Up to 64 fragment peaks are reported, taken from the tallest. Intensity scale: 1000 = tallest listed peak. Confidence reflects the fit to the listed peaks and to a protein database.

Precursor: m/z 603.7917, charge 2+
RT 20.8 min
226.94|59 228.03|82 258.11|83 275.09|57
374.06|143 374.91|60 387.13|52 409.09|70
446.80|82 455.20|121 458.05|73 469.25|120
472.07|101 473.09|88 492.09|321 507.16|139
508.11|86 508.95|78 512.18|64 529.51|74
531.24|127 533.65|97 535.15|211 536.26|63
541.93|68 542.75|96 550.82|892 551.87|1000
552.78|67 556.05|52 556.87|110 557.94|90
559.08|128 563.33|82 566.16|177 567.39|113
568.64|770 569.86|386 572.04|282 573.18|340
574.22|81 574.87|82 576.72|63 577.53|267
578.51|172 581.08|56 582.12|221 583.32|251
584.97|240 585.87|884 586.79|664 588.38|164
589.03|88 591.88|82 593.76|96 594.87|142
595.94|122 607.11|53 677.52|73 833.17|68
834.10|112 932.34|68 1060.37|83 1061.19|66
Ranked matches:
1) [Carbamidomethyl]-RYDDPEVQK	very low
2) RYD[Carbamidomethyl]DPEVQK	very low
Observed mass: 1205.569 Da
Annotated peaks (first sequence):
- 275.09: y2
- 374.06: y3
- 492.09: b3
- 607.11: b4
- 833.17: b6
- 932.34: b7
- 1060.37: b8
- 258.11: y2-NH3
- 583.32: y5-NH3
- 594.87: prec-H2O(2+)
- 1061.19: b8 iso1

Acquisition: Recorded for this sample: material: liver. Protease: trypsin. Frag. method: CID. Fragment tolerance: 0.5 m/z.